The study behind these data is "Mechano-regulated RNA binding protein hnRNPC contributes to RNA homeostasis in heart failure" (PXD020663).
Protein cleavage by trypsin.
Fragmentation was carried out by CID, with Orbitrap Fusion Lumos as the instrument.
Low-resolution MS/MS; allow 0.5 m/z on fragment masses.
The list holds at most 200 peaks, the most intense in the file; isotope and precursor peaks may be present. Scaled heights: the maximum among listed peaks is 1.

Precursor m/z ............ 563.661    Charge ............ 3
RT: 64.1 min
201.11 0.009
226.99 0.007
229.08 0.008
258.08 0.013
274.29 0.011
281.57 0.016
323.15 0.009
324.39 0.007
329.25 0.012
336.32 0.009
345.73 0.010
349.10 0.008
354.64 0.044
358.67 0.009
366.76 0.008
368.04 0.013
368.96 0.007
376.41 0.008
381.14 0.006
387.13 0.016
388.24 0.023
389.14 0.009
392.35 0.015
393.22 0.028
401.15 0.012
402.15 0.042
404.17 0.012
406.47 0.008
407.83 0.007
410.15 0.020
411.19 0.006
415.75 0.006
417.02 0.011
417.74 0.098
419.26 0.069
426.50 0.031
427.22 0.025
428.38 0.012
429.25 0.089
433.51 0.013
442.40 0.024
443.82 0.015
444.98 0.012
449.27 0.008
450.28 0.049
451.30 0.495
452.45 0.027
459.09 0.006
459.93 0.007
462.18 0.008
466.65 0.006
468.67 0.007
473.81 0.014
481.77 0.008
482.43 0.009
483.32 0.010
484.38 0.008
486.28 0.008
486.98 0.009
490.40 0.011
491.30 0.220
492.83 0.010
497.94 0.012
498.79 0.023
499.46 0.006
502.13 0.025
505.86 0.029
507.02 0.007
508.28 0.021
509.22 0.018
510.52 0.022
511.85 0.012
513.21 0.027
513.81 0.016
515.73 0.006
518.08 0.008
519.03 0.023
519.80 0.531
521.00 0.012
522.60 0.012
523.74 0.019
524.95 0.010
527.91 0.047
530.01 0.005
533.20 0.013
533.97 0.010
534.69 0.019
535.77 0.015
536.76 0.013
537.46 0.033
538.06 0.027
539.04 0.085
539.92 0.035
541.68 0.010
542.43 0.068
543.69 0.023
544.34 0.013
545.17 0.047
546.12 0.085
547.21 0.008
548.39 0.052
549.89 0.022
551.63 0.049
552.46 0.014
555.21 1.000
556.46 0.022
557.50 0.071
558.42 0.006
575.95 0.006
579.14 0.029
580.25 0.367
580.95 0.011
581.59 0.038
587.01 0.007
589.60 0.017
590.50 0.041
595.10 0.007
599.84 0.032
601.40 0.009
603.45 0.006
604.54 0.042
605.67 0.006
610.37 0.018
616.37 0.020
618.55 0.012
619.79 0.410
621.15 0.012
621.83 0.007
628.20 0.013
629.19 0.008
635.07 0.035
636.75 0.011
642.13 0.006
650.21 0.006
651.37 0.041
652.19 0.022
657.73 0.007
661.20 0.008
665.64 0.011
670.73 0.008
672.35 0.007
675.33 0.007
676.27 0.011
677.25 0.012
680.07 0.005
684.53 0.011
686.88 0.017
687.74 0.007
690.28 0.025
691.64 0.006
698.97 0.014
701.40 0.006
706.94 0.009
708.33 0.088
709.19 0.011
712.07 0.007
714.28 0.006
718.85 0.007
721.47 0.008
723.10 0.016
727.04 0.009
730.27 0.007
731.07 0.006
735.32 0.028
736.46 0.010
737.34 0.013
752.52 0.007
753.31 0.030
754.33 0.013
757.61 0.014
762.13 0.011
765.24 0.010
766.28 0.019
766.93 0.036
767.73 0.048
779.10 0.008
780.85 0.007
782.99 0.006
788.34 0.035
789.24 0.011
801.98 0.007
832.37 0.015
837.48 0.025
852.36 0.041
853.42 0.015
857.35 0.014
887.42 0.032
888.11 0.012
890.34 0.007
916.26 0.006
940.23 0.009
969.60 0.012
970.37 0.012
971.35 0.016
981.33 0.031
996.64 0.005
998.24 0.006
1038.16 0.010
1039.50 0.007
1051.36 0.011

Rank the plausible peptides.
[+304.2071]-SIFTVEGAEK[+304.2071], 99%

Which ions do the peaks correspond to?
m/z 451.30: y1
m/z 580.25: y2
m/z 651.37: y3
m/z 708.33: y4
m/z 837.48: y5
m/z 419.26: y5++
m/z 753.31: b4
m/z 852.36: b5
m/z 491.30: b6++
m/z 555.21: b8++
m/z 619.79: b9++
m/z 735.32: b4-H2O
m/z 417.74: b5-H2O++
m/z 546.12: b8-H2O++
m/z 452.45: y1 isotope
m/z 709.19: y4 isotope
m/z 736.46: b4-H2O isotope
m/z 754.33: b4 isotope
m/z 853.42: b5 isotope

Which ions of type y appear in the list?
y1, y2, y3, y4 and y5.

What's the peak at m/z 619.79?
Ion: b9++. m/z: 619.79. Corresponds to the first 9 residues (SIFTVEGAE), charge 2+.

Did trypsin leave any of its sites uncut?
No.